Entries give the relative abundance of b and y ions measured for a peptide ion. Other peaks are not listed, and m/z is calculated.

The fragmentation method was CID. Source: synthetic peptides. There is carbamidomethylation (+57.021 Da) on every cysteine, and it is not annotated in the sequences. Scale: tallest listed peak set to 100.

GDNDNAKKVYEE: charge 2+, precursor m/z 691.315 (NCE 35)
277.103 ... 5% "y2",
287.099 ... 1% "b3",
358.154 ... 1% "b7++",
402.126 ... 5% "b4",
422.201 ... 4% "b8++",
433.735 ... 2% "y7++",
440.166 ... 9% "y3",
471.736 ... 5% "b9++",
490.756 ... 16% "y8++",
516.168 ... 3% "b5",
539.235 ... 9% "y4",
548.269 ... 4% "y9++",
553.267 ... 9% "b10++",
587.206 ... 9% "b6",
605.291 ... 100% "y10++",
617.789 ... 33% "b11++",
662.804 ... 2% "y11++",
667.330 ... 17% "y5",
715.301 ... 5% "b7",
795.425 ... 10% "y6",
843.396 ... 11% "b8",
866.462 ... 8% "y7",
942.464 ... 29% "b9",
980.505 ... 9% "y8",
1095.532 ... 1% "y9",
1105.527 ... 18% "b10"

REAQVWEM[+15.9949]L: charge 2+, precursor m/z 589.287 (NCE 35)
279.137 ... 24% "y2",
286.151 ... 2% "b2",
357.188 ... 4% "b3",
408.180 ... 22% "y3",
450.222 ... 3% "b7++",
485.247 ... 24% "b4",
523.740 ... 100% "b8++",
584.315 ... 19% "b5",
693.328 ... 15% "y5",
770.394 ... 48% "b6",
821.386 ... 3% "y6",
892.423 ... 1% "y7",
899.437 ... 33% "b7",
1046.472 ... 5% "b8"

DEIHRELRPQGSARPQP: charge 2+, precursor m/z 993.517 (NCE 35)
637.834 ... 3% "b10++",
651.321 ... 5% "b5",
712.374 ... 3% "y7",
745.379 ... 2% "b13++",
746.411 ... 3% "y13++",
780.363 ... 3% "b6",
814.940 ... 4% "y14++",
823.430 ... 6% "b14++",
871.956 ... 15% "b15++",
936.003 ... 100% "y16++",
937.485 ... 24% "y9",
1049.549 ... 1% "b8",
1093.586 ... 2% "y10",
1206.670 ... 4% "y11",
1331.682 ... 2% "b11",
1335.713 ... 2% "y12"

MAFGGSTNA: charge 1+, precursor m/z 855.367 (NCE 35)
305.146 ... 2% "y3",
392.178 ... 2% "y4",
407.175 ... 1% "b4",
449.199 ... 7% "y5",
464.196 ... 16% "b5",
506.221 ... 33% "y6",
551.228 ... 15% "b6",
652.276 ... 16% "b7",
653.289 ... 100% "y7",
724.326 ... 8% "y8",
766.319 ... 64% "b8"

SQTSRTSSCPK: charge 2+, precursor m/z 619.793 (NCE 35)
216.098 ... 8% "b2",
244.166 ... 35% "y2",
289.634 ... 2% "y5++",
317.146 ... 2% "b3",
331.167 ... 1% "b6++",
404.196 ... 7% "y3",
418.199 ... 4% "b8++",
461.724 ... 4% "y8++",
491.228 ... 8% "y4",
498.214 ... 4% "b9++",
512.248 ... 16% "y9++",
546.741 ... 10% "b10++",
560.279 ... 10% "b5",
576.277 ... 14% "y10++",
578.260 ... 12% "y5",
661.326 ... 5% "b6",
679.308 ... 13% "y6",
748.358 ... 8% "b7",
835.409 ... 17% "y7",
922.441 ... 7% "y8",
995.421 ... 100% "b9",
1023.489 ... 22% "y9",
1092.474 ... 3% "b10"

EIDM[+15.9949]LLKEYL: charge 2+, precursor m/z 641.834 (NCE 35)
243.134 ... 11% "b2",
295.165 ... 4% "y2",
358.161 ... 6% "b3",
424.208 ... 4% "y3",
463.257 ... 9% "y7++",
494.755 ... 11% "b8++",
505.196 ... 4% "b4",
520.770 ... 11% "y8++",
552.303 ... 13% "y4",
576.286 ... 100% "b9++",
577.312 ... 40% "y9++",
618.280 ... 15% "b5",
665.387 ... 6% "y5",
731.364 ... 6% "b6",
859.459 ... 4% "b7",
925.506 ... 4% "y7",
988.502 ... 13% "b8",
1040.533 ... 9% "y8",
1151.565 ... 4% "b9",
1153.617 ... 4% "y9"

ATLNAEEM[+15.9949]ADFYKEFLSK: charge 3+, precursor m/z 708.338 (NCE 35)
400.219 ... 3% "b4",
471.256 ... 4% "b5",
494.297 ... 2% "y4",
588.800 ... 2% "y9++",
600.299 ... 2% "b6",
623.340 ... 2% "y5",
624.319 ... 2% "y10++",
697.837 ... 10% "y11++",
762.358 ... 28% "y12++",
826.879 ... 59% "y13++",
862.398 ... 61% "y14++",
888.893 ... 2% "b15++",
914.498 ... 1% "y7",
919.419 ... 100% "y15++",
945.435 ... 2% "b16++",
975.961 ... 69% "y16++",
988.951 ... 2% "b17++",
1026.485 ... 3% "y17++",
1062.441 ... 2% "b10"

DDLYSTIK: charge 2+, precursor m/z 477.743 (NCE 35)
147.113 ... 2% "y1",
231.061 ... 26% "b2",
260.197 ... 2% "y2",
344.145 ... 35% "b3",
361.245 ... 6% "y3",
362.716 ... 9% "y6++",
420.229 ... 5% "y7++",
448.277 ... 48% "y4",
507.209 ... 13% "b4",
594.241 ... 3% "b5",
611.340 ... 100% "y5",
724.424 ... 60% "y6",
808.372 ... 1% "b7"

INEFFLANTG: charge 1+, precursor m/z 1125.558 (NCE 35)
475.251 ... 4% "y5",
504.245 ... 3% "b4",
622.320 ... 9% "y6",
651.314 ... 15% "b5",
764.398 ... 34% "b6",
769.388 ... 5% "y7",
835.435 ... 55% "b7",
898.430 ... 3% "y8",
949.478 ... 48% "b8",
1012.473 ... 8% "y9",
1050.526 ... 100% "b9"

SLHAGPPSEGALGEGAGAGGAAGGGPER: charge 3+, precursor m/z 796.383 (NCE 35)
258.132 ... 4% "y5++",
282.150 ... 4% "b6++",
286.643 ... 2% "y6++",
357.680 ... 4% "y8++",
374.193 ... 6% "b8++",
386.191 ... 4% "y9++",
401.214 ... 12% "y3",
409.219 ... 6% "b4",
414.702 ... 6% "y10++",
438.714 ... 8% "b9++",
450.220 ... 6% "y11++",
458.236 ... 25% "y4",
466.241 ... 6% "b5",
467.225 ... 4% "b10++",
478.731 ... 12% "y12++",
502.743 ... 10% "b11++",
514.249 ... 12% "y13++",
515.257 ... 42% "y5",
542.760 ... 12% "y14++",
559.285 ... 10% "b12++",
563.294 ... 6% "b6",
572.279 ... 96% "y6",
587.796 ... 4% "b13++",
607.281 ... 10% "y15++",
635.792 ... 12% "y16++",
643.316 ... 58% "y7",
652.318 ... 31% "b14++",
660.346 ... 19% "b7",
680.828 ... 13% "b15++",
692.334 ... 19% "y17++",
714.353 ... 38% "y8",
716.347 ... 42% "b16++",
727.853 ... 17% "y18++",
744.857 ... 23% "b17++",
747.378 ... 21% "b8",
756.363 ... 12% "y19++",
771.374 ... 100% "y9",
780.376 ... 90% "b18++",
808.887 ... 13% "b19++",
820.885 ... 8% "y20++",
828.396 ... 98% "y10",
837.398 ... 27% "b20++",
864.401 ... 38% "y21++",
872.916 ... 75% "b21++",
876.421 ... 27% "b9",
899.433 ... 71% "y11",
908.435 ... 92% "b22++",
912.927 ... 8% "y22++",
933.442 ... 10% "b10",
936.945 ... 79% "b23++",
956.454 ... 60% "y12",
961.454 ... 17% "y23++",
965.456 ... 58% "b24++",
989.964 ... 12% "y24++",
993.967 ... 27% "b25++",
1004.480 ... 19% "b11",
1027.492 ... 8% "y13",
1042.493 ... 13% "b26++",
1084.513 ... 17% "y14",
1094.012 ... 12% "y26++",
1107.015 ... 21% "b27++",
1117.564 ... 13% "b12",
1150.554 ... 6% "y27++",
1174.585 ... 8% "b13",
1213.556 ... 2% "y15",
1270.577 ... 6% "y16",
1303.628 ... 6% "b14",
1360.649 ... 2% "b15",
1431.686 ... 2% "b16"

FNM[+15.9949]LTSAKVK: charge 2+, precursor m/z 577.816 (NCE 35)
246.181 ... 18% "y2",
262.119 ... 43% "b2",
317.200 ... 4% "y6++",
373.742 ... 14% "y7++",
374.276 ... 18% "y3",
409.154 ... 46% "b3",
445.313 ... 14% "y4",
447.260 ... 50% "y8++",
455.229 ... 7% "b8++",
504.281 ... 68% "y9++",
522.238 ... 14% "b4",
532.345 ... 50% "y5",
623.286 ... 7% "b5",
633.393 ... 100% "y6",
710.318 ... 4% "b6",
746.477 ... 82% "y7",
781.355 ... 29% "b7",
893.512 ... 54% "y8",
909.450 ... 7% "b8",
1007.555 ... 11% "y9",
1008.518 ... 46% "b9"